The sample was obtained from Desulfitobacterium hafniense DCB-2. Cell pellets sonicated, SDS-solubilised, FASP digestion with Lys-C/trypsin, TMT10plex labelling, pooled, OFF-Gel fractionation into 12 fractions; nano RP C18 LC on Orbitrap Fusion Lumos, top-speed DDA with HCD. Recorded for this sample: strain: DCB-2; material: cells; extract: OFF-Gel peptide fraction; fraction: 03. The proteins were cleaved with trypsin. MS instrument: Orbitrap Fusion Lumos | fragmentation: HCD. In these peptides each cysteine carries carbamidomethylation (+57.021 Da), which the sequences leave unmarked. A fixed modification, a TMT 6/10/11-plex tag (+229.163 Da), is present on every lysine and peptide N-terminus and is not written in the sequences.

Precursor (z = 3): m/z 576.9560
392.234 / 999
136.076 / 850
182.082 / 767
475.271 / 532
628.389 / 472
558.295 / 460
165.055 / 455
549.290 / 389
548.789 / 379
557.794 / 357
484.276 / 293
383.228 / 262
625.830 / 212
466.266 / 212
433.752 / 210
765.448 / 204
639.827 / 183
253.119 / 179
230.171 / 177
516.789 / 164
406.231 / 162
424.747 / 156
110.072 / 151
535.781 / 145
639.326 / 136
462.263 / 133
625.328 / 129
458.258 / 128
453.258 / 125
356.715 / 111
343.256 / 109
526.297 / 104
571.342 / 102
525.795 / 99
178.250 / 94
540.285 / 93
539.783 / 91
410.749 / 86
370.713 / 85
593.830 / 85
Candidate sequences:
1. IIGDHTTM(+15.99)YAQAY [almost certain]
Formula: C74[13C]4H118N17[15N]O24S | Precursor mass error: +4.0 ppm | Share of listed intensity explained: 62% | Backbone bonds with an ion: 9 of 12 | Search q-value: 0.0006 | Source protein: Pyruvate:ferredoxin oxidoreductase (Dhaf_0054, B8FY18) | Protein's organism: Desulfitobacterium hafniense | Measured neutral mass: 1727.846 Da | Stretches of unproven order: I2-D4, A10-Q11
Assigned peaks: 182.082 -> y1; 253.119 -> y2; 343.256 -> b1; 628.389 -> b4; 765.448 -> b5; 383.228 -> b5 2+; 433.752 -> b6 2+; 484.276 -> b7 2+; 557.794 -> b8 2+; 639.326 -> b9 2+; 424.747 -> b6-H2O 2+; 475.271 -> b7-H2O 2+; 548.789 -> b8-H2O 2+; 110.072 -> H immonium; 136.076 -> Y immonium; 230.171 -> tag ion; 549.290 -> b8-H2O 2+ M+1; 558.295 -> b8 2+ M+1; 639.827 -> b9 2+ M+1